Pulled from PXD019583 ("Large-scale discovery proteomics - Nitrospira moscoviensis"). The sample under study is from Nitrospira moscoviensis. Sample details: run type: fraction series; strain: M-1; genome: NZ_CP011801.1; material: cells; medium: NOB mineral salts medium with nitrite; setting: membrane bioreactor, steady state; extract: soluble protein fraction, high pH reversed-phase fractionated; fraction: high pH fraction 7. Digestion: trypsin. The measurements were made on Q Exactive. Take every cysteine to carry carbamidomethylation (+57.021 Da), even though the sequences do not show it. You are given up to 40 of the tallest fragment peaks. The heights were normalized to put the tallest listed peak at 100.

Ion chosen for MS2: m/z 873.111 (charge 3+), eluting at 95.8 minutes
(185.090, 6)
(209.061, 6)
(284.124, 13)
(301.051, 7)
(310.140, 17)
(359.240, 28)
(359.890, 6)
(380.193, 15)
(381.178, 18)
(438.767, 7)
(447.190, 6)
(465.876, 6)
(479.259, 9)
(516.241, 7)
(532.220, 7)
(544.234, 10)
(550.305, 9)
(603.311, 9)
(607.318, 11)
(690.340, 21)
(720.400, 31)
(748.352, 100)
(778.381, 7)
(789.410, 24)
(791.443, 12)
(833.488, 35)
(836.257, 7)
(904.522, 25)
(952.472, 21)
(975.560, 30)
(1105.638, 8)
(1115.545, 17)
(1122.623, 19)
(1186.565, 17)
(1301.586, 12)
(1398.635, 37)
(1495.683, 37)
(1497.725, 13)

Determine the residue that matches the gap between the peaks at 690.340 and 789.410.
With a residue mass of 99.068, valine (V) matches the gap of 99.070.

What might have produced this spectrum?
LEHVAGLLAAFPPDAYYVSEDAIR, 99%

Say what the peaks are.
y13++ at 748.35; y13 at 1495.68; y12 at 1398.64; b8 at 833.49; b7 at 720.40; b10 at 975.56; y3 at 359.24; b9 at 904.52; y7 at 789.41; y6 at 690.34; y8 at 952.47; b11 at 1122.62; internal-PPDA at 381.18; y10 at 1186.57; y9 at 1115.55; internal-PPD at 310.14; b3 at 380.19; internal-PDA at 284.12; y11 at 1301.59; b6 at 607.32; y5 at 603.31; b4 at 479.26; b5 at 550.31

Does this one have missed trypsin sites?
Zero.

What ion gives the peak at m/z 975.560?
m/z 975.560 is b10: the first 10 residues (LEHVAGLLAA), charge 1+.